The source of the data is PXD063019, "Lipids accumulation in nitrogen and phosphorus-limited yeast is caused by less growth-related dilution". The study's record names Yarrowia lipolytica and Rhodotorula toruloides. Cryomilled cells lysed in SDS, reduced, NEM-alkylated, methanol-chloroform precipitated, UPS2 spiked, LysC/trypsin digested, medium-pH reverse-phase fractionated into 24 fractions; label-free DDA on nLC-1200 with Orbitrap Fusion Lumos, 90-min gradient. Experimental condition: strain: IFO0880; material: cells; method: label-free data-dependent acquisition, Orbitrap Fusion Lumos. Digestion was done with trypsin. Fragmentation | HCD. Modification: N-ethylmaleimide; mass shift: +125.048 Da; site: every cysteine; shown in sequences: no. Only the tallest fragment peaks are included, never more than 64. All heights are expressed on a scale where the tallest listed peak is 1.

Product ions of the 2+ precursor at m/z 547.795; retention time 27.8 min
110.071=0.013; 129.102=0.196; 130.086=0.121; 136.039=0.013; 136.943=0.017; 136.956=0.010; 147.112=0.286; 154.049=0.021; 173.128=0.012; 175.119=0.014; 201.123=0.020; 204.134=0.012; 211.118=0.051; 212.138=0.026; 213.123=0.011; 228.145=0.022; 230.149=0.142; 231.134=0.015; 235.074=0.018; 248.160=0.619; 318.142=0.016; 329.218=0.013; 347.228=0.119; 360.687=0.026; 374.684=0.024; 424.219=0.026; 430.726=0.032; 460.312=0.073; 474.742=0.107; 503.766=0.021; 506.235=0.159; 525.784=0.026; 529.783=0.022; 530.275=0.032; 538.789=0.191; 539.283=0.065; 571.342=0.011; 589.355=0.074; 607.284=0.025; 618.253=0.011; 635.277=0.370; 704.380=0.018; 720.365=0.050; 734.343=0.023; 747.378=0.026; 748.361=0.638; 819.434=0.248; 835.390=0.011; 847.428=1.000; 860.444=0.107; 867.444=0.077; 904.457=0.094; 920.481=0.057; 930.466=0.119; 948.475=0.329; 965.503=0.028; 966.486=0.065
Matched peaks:
* 147.11 = y1+ +K
* 248.16 = y2+ +T
* 347.23 = y3+ +V
* 460.31 = y4+ +I
* 589.36 = y5+ +E
* 704.38 = y6+ +D
* 867.44 = y7+ +Y
* 228.15 = b2+ +AR
* 506.24 = b4+ +YD
* 635.28 = b5+ +E
* 318.14 = b5++
* 748.36 = b6+ +I
* 374.68 = b6++
* 847.43 = b7+ +V
* 424.22 = b7++
* 948.48 = b8+ +T
* 474.74 = b8++
* 129.10 = y1-H2O+
* 130.09 = y1-NH3+
* 230.15 = y2-H2O+
* 231.13 = y2-NH3+
* 329.22 = y3-H2O+
* 571.34 = y5-H2O+
* 503.77 = y8-NH3++
* 211.12 = b2-NH3+
* 618.25 = b5-NH3+
* 930.47 = b8-H2O+
* 607.28 = a5+
* 720.37 = a6+
* 819.43 = a7+
* 920.48 = a8+
* 538.79 = prec-H2O++
* 539.28 = prec-NH3++
* 173.13 = internal VT-CO
* 201.12 = internal VT
Match: ARYDEIVTK
Certainty: 99%
Modifications: none; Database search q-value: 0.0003; Precursor neutral mass: 1093.575 Da; Residues the ladder does not order: A1-R2